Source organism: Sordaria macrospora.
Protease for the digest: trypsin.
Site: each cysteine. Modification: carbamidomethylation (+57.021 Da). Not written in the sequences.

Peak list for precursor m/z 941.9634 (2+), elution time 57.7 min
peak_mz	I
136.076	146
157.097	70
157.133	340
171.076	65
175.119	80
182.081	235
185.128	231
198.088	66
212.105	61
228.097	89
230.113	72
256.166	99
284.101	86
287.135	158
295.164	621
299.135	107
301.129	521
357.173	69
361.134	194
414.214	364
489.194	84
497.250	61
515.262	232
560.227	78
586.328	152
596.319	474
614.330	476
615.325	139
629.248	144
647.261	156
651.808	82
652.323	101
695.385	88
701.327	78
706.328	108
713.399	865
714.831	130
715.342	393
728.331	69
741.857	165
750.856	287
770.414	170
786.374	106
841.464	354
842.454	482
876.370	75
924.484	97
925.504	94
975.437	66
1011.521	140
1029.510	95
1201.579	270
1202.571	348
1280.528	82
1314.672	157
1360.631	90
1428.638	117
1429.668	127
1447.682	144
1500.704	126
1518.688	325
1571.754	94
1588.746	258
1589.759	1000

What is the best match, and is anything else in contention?
YHLTVVGATSGDTGSAAIY (0.99)

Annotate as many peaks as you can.
  136.076 immonium Y
  157.097 VG internal
  157.133 AI-CO internal
  182.081 y1
  185.128 AI internal
  212.105 GAT-H2O internal
  230.113 GAT internal
  256.166 VVG internal
  287.135 GSAA internal
  295.164 y2
  301.129 b2
  361.134 TSGD internal
  414.214 b3
  497.250 b4-H2O
  515.262 b4
  596.319 b5-H2O
  614.330 b5
  695.385 b6-H2O
  713.399 b6
  714.831 b15-H2O++
  770.414 b7
  841.464 b8
  924.484 b9-H2O
  1011.521 b10-H2O
  1201.579 b12
  1588.746 b17